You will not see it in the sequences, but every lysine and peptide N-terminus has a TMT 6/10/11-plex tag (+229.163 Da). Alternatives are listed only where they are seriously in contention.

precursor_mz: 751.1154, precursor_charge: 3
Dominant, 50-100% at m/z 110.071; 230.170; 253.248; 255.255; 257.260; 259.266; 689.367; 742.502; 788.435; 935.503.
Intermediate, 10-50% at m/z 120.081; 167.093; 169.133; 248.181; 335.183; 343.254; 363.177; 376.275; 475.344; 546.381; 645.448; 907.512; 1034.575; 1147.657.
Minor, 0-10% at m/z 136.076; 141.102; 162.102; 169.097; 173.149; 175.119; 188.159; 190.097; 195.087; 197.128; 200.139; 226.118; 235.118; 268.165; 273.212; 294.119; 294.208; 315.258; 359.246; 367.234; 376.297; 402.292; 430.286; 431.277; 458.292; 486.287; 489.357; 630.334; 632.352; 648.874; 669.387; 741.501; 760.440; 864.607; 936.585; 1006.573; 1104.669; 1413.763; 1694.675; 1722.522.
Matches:
1. LSSGDVFVIPAGHPVAVK (almost certain, 99%)
Monoisotopic mass: 2250.3142 Da
Precursor mass error: +4.5 ppm
Explained intensity: 68%
Bond coverage: 13 of 17
Observed mass: 2250.324 Da
Order not fixed by the main ion series: S3-D5, P10-A11, G12-H13
Assignments:
m/z 376.275: y1
m/z 475.344: y2
m/z 546.381: y3
m/z 645.448: y4
m/z 742.502: y5
m/z 936.585: y7
m/z 1104.669: y9
m/z 343.254: b1
m/z 430.286: b2
m/z 689.367: b5
m/z 788.435: b6
m/z 935.503: b7
m/z 1034.575: b8
m/z 1147.657: b9
m/z 359.246: y1-NH3
m/z 315.258: a1
m/z 402.292: a2
m/z 760.440: a6
m/z 907.512: a7
m/z 1006.573: a8
m/z 141.102: internal-PA-CO
m/z 167.093: internal-GH-CO
m/z 169.097: internal-PA
m/z 169.133: internal-PV-CO
m/z 195.087: internal-GH
m/z 197.128: internal-PV
m/z 226.118: internal-PAG
m/z 235.118: internal-HP
m/z 268.165: internal-PVA
m/z 363.177: internal-PAGH
m/z 367.234: internal-PVAV
m/z 110.071: immonium H
m/z 120.081: immonium F
m/z 230.170: whole tag

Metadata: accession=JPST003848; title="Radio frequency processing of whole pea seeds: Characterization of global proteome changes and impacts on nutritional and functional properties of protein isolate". Biological source: Lathyrus oleraceus subsp. oleraceus. Conditions of this sample: material: seed protein isolate. The enzyme used for digestion was trypsin. Instrument for these spectra: Q Exactive.